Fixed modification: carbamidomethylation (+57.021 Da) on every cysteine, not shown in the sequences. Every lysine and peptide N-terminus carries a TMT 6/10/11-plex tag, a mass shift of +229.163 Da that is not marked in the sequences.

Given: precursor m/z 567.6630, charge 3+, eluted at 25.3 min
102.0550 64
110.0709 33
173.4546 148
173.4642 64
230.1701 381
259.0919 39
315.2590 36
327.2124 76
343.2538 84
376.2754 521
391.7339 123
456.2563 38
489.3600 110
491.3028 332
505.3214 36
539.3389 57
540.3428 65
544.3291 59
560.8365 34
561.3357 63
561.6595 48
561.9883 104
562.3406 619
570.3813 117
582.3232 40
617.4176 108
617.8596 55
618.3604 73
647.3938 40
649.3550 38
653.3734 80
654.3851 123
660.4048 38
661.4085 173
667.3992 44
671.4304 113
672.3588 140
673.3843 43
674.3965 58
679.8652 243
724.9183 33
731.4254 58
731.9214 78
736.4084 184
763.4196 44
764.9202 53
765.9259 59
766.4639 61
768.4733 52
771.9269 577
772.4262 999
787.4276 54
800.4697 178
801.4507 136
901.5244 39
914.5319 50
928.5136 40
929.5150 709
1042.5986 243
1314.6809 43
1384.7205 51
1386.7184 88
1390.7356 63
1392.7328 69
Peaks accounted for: no assignments
Best hit: unassigned
Neutral mass: 1699.967 Da

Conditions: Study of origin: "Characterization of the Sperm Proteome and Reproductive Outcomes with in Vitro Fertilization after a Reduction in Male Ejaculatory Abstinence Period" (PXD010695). The sample was taken from Homo sapiens. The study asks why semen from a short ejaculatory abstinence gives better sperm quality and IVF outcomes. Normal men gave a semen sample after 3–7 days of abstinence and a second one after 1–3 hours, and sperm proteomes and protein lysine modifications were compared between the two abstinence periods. Digestion protease: trypsin. Instrument: Orbitrap Fusion (fragmentation by HCD).